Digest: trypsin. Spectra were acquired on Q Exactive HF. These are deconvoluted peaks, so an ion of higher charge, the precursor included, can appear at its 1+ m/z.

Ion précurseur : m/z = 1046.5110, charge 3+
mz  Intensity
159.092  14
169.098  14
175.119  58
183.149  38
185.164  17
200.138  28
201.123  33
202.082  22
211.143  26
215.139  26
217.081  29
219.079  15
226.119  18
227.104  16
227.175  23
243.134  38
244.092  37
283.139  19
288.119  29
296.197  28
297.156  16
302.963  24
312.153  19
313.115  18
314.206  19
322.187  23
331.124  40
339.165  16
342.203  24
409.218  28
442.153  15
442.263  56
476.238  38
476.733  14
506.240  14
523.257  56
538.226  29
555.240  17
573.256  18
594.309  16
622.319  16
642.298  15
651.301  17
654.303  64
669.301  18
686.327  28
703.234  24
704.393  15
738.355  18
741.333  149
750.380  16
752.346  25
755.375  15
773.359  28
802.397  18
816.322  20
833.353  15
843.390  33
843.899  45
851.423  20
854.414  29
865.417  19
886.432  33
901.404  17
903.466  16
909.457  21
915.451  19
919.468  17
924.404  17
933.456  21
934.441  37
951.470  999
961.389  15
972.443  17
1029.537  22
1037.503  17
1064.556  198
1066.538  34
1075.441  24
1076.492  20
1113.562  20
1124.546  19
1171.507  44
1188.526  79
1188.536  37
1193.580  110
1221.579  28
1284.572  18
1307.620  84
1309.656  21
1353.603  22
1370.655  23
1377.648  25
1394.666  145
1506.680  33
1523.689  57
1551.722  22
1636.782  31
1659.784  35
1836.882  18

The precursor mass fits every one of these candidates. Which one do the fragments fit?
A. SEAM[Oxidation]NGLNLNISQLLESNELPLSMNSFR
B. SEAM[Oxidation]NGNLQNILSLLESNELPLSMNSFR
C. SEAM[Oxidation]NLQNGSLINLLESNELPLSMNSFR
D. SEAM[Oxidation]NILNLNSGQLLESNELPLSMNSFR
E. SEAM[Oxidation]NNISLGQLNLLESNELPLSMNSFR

Answer: B (SEAM[Oxidation]NGNLQNILSLLESNELPLSMNSFR). A count of matched b and y ions gives 18 for A, 22 for B, 18 for C, 17 for D and 17 for E.

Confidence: 99%
Marked peaks:
- y1, 175.119
- int(LP-CO), 183.149
- int(LS), 201.123
- int(SN), 202.082
- int(LP), 211.143
- int(LE-CO), 215.139
- b2, 217.081
- int(AM[Oxidation]), 219.079
- int(IL), 227.175
- int(LE), 243.134
- int(NE), 244.092
- b3, 288.119
- int(ILS-H2O), 296.197
- int(ESN-H2O), 313.115
- int(ILS), 314.206
- y2, 322.187
- int(ESN), 331.124
- y3, 409.218
- y8++, 476.238
- y4-NH3, 506.240
- y4, 523.257
- y5, 654.303
- b7-NH3, 703.234
- y6, 741.333
- b8-NH3, 816.322
- b8, 833.353
- y7, 854.414
- y8-H2O, 933.456
- y8-NH3, 934.441
- y8, 951.470
- b9, 961.389
- y9, 1064.556
- b10, 1075.441
- b11-NH3, 1171.507
- b11, 1188.536
- y10, 1193.580
- b12-NH3, 1284.572
- y11, 1307.620
- b13-H2O, 1370.655
- y12-NH3, 1377.648
- y12, 1394.666
- y13-NH3, 1506.680
- y13, 1523.689
- y14, 1636.782
- y16, 1836.882